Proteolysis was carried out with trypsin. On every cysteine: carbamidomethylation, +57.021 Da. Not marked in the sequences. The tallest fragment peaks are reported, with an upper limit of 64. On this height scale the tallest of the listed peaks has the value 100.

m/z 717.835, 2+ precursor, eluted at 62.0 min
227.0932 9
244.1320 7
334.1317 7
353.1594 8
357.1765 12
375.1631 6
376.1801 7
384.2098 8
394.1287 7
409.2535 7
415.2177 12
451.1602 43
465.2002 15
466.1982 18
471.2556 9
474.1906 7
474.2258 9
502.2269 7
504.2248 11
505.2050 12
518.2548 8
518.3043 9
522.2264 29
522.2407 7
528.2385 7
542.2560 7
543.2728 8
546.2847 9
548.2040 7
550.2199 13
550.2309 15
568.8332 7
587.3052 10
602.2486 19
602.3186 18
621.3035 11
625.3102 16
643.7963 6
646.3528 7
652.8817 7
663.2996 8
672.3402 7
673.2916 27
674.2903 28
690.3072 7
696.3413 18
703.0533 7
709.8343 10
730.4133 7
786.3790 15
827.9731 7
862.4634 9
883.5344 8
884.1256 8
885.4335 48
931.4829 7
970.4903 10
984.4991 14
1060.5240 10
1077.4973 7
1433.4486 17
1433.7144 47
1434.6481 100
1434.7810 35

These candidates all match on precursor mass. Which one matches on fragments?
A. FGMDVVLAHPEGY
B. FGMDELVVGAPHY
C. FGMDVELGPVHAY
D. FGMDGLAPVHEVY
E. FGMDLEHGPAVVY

FGMDVVLAHPEGY, listed as A. b and y ions with a match: 9 for A, 2 for B, 4 for C, 2 for D and 3 for E.

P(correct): 99%
Explained peaks: b4+ at 451.1602, y4+ at 465.2002, b5+ at 550.2309, y5+ at 602.2486, y6+ at 673.2916, y7+ at 786.3790, y8+ at 885.4335, b9+ at 970.4903, y9+ at 984.4991